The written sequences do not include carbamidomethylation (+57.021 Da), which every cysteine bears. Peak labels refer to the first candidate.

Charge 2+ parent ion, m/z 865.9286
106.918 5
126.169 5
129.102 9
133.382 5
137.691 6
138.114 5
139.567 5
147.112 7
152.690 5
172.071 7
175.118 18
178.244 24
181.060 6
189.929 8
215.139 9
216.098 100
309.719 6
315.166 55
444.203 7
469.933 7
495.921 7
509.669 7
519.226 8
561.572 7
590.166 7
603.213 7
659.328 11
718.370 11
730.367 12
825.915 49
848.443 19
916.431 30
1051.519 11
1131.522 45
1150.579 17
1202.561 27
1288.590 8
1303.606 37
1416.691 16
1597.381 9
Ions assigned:
175.12 → y1 +R
659.33 → y5
730.37 → y6 +A
916.43 → y8 +GE
1131.52 → y10 +SQ
1202.56 → y11 +A
1303.61 → y12 +T
1416.69 → y13 +L
216.10 → b2 +TN
315.17 → b3 +V
215.14 → int(LT)
Possible identities:
1. TNVLTASQGEAIM(ox)AH(ox)R 70%
Measured neutral mass: 1729.843 Da

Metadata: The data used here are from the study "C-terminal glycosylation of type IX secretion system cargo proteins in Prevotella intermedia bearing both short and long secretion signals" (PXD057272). In terms of species, the sample is from Prevotella intermedia ATCC 25611 = DSM 20706. Sample conditions: strain: ATCC 25611; medium: brain-heart infusion and tryptic soy broth with hemin, vitamin K and cysteine; time: 24 h growth. Proteins were cut into peptides with trypsin. Acquired on Orbitrap Fusion Lumos.